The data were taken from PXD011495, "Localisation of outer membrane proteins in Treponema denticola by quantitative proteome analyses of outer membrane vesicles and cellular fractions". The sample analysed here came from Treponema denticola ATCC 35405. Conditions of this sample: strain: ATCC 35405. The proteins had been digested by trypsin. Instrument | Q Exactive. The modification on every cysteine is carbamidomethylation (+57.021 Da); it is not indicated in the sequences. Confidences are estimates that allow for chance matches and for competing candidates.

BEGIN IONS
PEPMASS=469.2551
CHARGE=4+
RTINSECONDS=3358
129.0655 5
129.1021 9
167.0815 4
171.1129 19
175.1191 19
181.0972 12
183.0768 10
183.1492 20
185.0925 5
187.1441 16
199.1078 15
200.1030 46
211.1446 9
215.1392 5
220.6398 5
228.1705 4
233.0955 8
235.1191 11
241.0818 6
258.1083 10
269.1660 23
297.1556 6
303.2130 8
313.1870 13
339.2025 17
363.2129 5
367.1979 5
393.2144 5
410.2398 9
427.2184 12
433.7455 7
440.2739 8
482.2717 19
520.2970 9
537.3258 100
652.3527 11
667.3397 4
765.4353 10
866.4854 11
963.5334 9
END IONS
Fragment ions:
- y1, 175.1191
- y2, 303.2130
- y3, 440.2739
- y3++, 220.6398
- y4, 537.3258
- y4++, 269.1660
- y5, 652.3527
- y6, 765.4353
- y7, 866.4854
- y7++, 433.7455
- y8, 963.5334
- y8++, 482.2717
- b2, 200.1030
- b3, 313.1870
- b4, 410.2398
- y4-NH3, 520.2970
- y11-H2O++, 667.3397
- b2-NH3, 183.0768
- b4-NH3, 393.2144
- int. PT-CO, 171.1129
- int. PT-H2O, 181.0972
- int. IP-CO, 183.1492
- int. TL-CO, 187.1441
- int. PT, 199.1078
- int. IP, 211.1446
- int. TL, 215.1392
- int. PH, 235.1191
- int. QE, 258.1083
- int. QIP, 339.2025
- int. PHK, 363.2129
- int. PTLD, 427.2184
Likeliest peptide: AQIPIQEMPTLDPHKR (99%)
PTMs: none
Formula: C82H136N24O24S
Bonds covered: 11 of 15
Residues whose order the peaks leave open: A1-Q2, I5-M8